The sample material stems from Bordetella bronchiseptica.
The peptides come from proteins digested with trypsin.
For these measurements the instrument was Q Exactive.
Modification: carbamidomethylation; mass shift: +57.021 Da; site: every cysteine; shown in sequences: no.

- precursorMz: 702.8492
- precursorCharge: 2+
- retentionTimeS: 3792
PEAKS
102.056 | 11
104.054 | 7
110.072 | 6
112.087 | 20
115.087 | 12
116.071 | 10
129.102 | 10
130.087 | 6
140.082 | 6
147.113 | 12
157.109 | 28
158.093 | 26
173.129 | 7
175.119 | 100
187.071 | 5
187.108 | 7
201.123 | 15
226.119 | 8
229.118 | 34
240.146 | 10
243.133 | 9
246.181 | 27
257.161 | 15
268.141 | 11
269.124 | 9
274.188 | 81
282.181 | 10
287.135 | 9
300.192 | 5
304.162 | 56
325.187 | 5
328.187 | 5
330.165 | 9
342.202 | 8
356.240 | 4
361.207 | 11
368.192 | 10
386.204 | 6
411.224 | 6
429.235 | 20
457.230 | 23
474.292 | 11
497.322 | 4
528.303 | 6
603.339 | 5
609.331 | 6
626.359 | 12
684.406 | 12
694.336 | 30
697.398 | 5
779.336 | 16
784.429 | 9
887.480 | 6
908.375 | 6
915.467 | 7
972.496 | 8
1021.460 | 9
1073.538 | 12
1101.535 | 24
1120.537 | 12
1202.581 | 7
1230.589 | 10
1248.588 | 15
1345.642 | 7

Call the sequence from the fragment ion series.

With m/z 702.8492 and charge 2+, the precursor has a neutral mass of 1403.684 Da.

Series: y; read from: C-terminus; start: water plus a proton (19.018):
y1 175.119: +156.101 = R
y2 304.162: +129.043 = E
y ion 779.336: +475.174 = residues left unassigned
y ion 908.375: +129.039 = E
y ion 1021.460: +113.085 = L/I
y ion 1120.537: +99.077 = V
y ion 1248.588: +128.051 = Q
Delta mass, final y ion to intact peptide (MH+): 156.10 = R

b ladder (N-terminus first), start = proton (1.007):
b ion 497.322: +496.315 = residues left unassigned
b ion 626.359: +129.037 = E
b ion 697.398: +71.039 = A
b ion 784.429: +87.031 = S
b ion 915.467: +131.038 = M
b ion 972.496: +57.029 = G
b ion 1101.535: +129.039 = E
b ion 1230.589: +129.054 = E
Remaining mass between the last b ion and MH+ - H2O: 156.09 = R

Record: peptide RQVLEASMGEER, matched; mass 1403.683 Da, calculated. The mass differences alone cannot distinguish L from I.

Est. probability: 99%
Interpreted peaks: 175.119 = y1; 304.162 = y2; 779.336 = y7; 908.375 = y8; 1021.460 = y9; 1120.537 = y10; 1248.588 = y11; 497.322 = b4; 626.359 = b5; 697.398 = b6; 784.429 = b7; 915.467 = b8; 972.496 = b9; 1101.535 = b10; 1230.589 = b11; 157.109 = y1-H2O; 158.093 = y1-NH3; 287.135 = y2-NH3; 268.141 = b2-NH3; 609.331 = b5-NH3; 356.240 = a3; 887.480 = a8; 1073.538 = a10; 1202.581 = a11; 694.336 = precursor-NH3 2+; 187.071 = int(GE); 243.133 = int(LE); 342.202 = int(VLE); 102.056 = immonium E; 104.054 = immonium M; 112.087 = immonium R-NH3